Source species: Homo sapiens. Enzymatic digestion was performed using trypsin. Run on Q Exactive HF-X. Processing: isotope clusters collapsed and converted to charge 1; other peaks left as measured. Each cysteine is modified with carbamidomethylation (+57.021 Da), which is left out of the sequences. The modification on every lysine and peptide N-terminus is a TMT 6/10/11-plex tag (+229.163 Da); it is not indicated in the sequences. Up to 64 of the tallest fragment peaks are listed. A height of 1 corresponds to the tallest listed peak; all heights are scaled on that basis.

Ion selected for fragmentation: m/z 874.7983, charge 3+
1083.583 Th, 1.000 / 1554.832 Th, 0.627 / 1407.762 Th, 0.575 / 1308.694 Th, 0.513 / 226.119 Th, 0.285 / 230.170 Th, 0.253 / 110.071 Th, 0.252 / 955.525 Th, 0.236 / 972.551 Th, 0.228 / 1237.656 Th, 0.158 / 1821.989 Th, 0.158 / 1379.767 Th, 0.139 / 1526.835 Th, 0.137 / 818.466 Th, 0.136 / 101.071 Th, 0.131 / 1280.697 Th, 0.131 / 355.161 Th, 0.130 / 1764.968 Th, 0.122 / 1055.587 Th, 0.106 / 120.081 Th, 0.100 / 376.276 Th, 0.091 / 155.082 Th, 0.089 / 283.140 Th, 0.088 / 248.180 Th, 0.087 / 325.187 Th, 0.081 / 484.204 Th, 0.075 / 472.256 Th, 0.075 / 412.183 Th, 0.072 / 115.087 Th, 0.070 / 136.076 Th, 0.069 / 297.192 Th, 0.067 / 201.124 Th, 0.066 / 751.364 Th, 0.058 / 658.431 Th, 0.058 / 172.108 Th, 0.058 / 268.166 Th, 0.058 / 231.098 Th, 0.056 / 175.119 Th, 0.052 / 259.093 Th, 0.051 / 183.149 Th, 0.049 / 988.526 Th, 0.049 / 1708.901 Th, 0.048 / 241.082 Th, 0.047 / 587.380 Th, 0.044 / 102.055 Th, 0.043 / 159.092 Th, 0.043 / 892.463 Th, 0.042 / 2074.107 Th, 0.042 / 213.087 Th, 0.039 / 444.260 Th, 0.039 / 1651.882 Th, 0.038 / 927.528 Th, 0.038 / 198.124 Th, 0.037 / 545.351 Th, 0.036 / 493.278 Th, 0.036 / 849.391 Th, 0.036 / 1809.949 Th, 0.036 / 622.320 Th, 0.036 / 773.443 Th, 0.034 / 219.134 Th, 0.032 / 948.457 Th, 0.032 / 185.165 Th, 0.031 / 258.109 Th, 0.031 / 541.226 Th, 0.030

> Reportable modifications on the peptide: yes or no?
No modifications to list.

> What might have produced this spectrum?
TLTLCHQPGAVFPLGPQEEVLS
How sure: secure, 99%

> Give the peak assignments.
b7: 1083.583
b12: 1554.832
b11: 1407.762
b10: 1308.694
internal QP: 226.119
tag ion: 230.170
immonium H: 110.071
b6: 955.525
b9: 1237.656
b15: 1821.989
a11: 1379.767
a12: 1526.835
b5: 818.466
immonium Q: 101.071
a10: 1280.697
internal PQE: 355.161
b14: 1764.968
a7: 1055.587
immonium F: 120.081
internal PG: 155.082
internal QPG: 283.140
internal PGAV: 325.187
internal PQEE: 484.204
internal PGAVF: 472.256
internal GPQE: 412.183
y2-H2O: 201.124
b4: 658.431
internal PLG: 268.166
internal EE-CO: 231.098
internal EE: 259.093
internal EE-H2O: 241.082
immonium E: 102.055
b13: 1651.882
a6: 927.528
internal QP-CO: 198.124
b3: 545.351
internal PLGPQ: 493.278
internal PLGPQE: 622.320
y2: 219.134
internal QE: 258.109

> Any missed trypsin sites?
It has none.